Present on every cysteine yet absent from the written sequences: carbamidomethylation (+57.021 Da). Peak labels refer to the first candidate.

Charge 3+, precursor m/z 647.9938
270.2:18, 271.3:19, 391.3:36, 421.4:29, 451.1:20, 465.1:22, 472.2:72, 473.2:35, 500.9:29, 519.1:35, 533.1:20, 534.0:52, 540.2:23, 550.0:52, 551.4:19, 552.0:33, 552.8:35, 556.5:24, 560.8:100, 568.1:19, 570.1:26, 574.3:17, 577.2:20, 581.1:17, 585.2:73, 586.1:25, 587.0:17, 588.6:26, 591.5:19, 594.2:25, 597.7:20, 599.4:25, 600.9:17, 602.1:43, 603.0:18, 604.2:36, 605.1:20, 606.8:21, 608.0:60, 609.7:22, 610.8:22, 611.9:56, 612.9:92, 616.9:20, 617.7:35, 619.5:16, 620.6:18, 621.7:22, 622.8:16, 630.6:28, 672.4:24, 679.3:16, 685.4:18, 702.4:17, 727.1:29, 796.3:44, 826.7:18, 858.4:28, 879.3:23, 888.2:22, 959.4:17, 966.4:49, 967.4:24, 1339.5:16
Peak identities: 585.2 (y5), 472.2 (y4), 534.0 (b11-H2O 2+), 858.4 (y8), 586.1 (y5 isotope), 672.4 (y6), 879.3 (y17 2+), 685.4 (y13 2+ or b7-NH3), 959.4 (y9), 574.3 (b6), 679.3 (b14 2+)
First choice: GQSSVDQAPITGESLPVEK
Match confidence: fairly high
Modified residues: none | Theoretical neutral mass: 1940.9691 Da | Share of listed intensity explained: 19% | Bond coverage: 7 of 18 | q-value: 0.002 | Protein's organism: Pseudomonas putida | Precursor neutral mass: 1940.960 Da | Order not fixed by the main ion series: G1-Q2, S3-D6, Q7-I10, G12-E13, P16-K19

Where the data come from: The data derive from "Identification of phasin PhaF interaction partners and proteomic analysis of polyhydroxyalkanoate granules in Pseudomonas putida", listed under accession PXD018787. The sample was sourced from Pseudomonas putida KT2440. Proteins were subjected to digestion with trypsin. Note that the data were acquired on LTQ Orbitrap Velos with CID fragmentation. The fragment scans are low resolution (about ±0.5 m/z).